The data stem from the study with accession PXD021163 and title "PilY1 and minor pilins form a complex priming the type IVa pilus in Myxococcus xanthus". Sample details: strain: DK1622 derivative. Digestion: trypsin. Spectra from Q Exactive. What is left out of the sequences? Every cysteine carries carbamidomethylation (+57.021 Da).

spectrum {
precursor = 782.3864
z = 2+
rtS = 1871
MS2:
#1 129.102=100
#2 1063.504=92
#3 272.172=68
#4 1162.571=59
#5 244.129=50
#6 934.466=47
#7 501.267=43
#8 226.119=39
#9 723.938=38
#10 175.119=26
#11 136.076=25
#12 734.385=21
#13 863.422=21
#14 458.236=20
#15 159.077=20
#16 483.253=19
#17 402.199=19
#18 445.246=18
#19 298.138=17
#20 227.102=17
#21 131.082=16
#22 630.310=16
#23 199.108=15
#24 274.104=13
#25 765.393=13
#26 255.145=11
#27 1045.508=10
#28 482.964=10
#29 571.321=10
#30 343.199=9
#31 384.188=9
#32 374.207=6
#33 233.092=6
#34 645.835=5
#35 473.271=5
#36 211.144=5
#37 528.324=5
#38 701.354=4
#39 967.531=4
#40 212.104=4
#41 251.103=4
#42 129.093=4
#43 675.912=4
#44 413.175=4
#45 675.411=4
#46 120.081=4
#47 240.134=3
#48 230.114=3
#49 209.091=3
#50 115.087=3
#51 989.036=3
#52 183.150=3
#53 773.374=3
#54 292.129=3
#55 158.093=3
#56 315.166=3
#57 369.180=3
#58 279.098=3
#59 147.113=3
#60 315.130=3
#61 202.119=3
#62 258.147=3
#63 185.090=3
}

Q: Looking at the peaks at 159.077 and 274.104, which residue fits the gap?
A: Gap: 115.027 | Match: aspartate (D) | Residue mass: 115.027

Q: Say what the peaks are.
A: y1+ +R at 175.119, y2+ +P at 272.172, y4+ +GE at 458.236, y5+ +I at 571.321, y6+ +Y at 734.385, y7+ +E at 863.422, y8+ +A at 934.466, y9+ +E at 1063.504, y10+ +V at 1162.571, y11++ +K at 645.835, b2+ +SA at 159.077, b3+ +D at 274.104, b4+ +K at 402.199, b5+ +V at 501.267, b6+ +E at 630.310, b7+ +A at 701.354, y1-NH3+ at 158.093, y2-NH3+ at 255.145, b4-H2O+ at 384.188, b5-H2O+ at 483.253, a2+ at 131.082, a4+ at 374.207, a5+ at 473.271, p-H2O++ at 773.374, int(EP-CO) at 199.108, int(EP-H2O) at 209.091, int(EP) at 227.102, int(DK) at 244.129, int(ADK) at 315.166, int(DKV) at 343.199, imm Y at 136.076

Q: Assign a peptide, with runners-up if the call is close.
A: SADKVEAEYIGEPR
Conf.: 0.99

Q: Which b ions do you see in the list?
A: b2, b3, b4, b5, b6 and b7.